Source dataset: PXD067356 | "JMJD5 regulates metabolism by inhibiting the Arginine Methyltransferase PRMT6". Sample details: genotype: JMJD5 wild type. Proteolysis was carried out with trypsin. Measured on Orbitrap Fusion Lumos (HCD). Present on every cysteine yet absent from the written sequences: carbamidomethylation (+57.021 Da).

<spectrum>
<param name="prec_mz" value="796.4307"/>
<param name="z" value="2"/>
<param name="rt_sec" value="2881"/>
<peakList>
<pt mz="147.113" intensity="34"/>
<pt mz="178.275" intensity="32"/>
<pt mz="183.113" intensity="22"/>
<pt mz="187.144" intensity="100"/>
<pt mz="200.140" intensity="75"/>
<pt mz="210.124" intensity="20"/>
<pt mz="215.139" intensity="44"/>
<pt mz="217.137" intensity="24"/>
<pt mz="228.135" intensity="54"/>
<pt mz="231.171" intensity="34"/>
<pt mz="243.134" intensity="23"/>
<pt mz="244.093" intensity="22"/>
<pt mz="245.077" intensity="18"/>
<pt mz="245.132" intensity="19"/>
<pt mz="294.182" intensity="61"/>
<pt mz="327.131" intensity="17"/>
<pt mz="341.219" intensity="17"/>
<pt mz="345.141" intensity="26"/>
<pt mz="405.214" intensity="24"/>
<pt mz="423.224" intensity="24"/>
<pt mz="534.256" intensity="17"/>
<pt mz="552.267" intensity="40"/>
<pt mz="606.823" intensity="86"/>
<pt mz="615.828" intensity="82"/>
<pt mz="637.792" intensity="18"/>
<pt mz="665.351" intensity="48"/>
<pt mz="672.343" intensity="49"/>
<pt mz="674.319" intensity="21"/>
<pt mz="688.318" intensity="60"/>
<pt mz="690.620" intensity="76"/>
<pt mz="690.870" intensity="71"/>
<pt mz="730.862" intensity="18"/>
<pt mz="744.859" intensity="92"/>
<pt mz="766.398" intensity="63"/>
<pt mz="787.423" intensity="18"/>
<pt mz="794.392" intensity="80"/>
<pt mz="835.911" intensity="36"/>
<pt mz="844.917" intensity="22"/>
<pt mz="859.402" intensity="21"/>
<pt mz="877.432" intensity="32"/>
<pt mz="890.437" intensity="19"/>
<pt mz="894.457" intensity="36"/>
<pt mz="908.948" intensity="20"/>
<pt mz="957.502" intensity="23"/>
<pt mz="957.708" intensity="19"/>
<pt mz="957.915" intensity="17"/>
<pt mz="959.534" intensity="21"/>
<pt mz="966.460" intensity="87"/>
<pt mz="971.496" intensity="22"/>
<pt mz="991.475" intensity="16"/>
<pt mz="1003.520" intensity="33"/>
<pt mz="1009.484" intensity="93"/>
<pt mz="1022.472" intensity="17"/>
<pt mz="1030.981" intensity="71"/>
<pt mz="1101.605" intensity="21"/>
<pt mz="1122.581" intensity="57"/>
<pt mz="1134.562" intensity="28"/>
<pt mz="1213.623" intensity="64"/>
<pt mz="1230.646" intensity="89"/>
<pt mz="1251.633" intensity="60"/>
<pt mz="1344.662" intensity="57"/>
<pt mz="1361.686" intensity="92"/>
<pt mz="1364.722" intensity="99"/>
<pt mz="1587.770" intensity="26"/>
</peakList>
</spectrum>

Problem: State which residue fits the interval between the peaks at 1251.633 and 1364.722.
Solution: Spacing 113.089 -> leucine or isoleucine (L/I), residue mass 113.084.

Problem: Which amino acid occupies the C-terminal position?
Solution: It is valine (V).

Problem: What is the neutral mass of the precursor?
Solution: Neutral mass = 2 × (m/z − 1.00728) = 1590.847 Da.

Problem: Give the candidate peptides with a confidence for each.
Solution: QVIEYARQLEMIV
Probability: 99%

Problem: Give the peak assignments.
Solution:
  1364.722 y11
  1361.686 b11
  1230.646 b10
  606.823 b10-H2O++
  615.828 b10++
  200.140 a2
  1213.623 b10-NH3
  1251.633 y10
  1344.662 b11-NH3
  228.135 b2
  672.343 b11-H2O++
  231.171 y2
  971.496 b8-NH3
  1101.605 b9
  959.534 y8
  210.124 b2-H2O
  787.423 precursor-H2O++
  341.219 b3
Likely co-fragmented peptide: TIMQLCHDRGYLVTQDELDQTLEEFK (4+, m/z 796.38): y1 147.113, b2 215.139, y2 294.182, y3 423.224, y4 552.267, y5 665.351, y6 766.398, y7 894.457, y8 1009.484, b13 1587.770